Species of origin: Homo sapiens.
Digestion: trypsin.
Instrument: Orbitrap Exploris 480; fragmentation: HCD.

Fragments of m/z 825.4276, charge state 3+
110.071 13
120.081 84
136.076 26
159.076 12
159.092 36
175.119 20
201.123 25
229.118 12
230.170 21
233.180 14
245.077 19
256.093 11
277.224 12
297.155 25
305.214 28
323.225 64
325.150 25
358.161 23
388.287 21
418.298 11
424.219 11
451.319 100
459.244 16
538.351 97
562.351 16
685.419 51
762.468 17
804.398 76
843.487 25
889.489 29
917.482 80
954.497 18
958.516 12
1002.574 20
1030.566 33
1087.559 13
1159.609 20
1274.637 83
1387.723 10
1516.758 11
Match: RLDFTGNLIEDIEDGTFSK[TMTpro]
P(correct): 99%
Modified residues: a TMTpro tag on K19
Chemical formula: C103[13C]7H173N25[15N]2O37
Error: -2.1 ppm
Intensity explained: 71%
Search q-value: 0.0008
Organism: Homo sapiens
Observed mass: 2473.261 Da
Residues the ladder does not order: R1-N7, G15-T16
Labelled peaks:
451.319 → y1
538.351 → y2
685.419 → y3
843.487 → y5
958.516 → y6
1087.559 → y7
804.398 → b7
917.482 → b8
459.244 → b8++
1030.566 → b9
1159.609 → b10
1274.637 → b11
1387.723 → b12
1516.758 → b13
889.489 → a8
1002.574 → a9
159.076 → int. TG
201.123 → int. LD-CO
229.118 → int. LD
245.077 → int. ED
358.161 → int. IED
120.081 → immonium F
305.214 → cleaved tag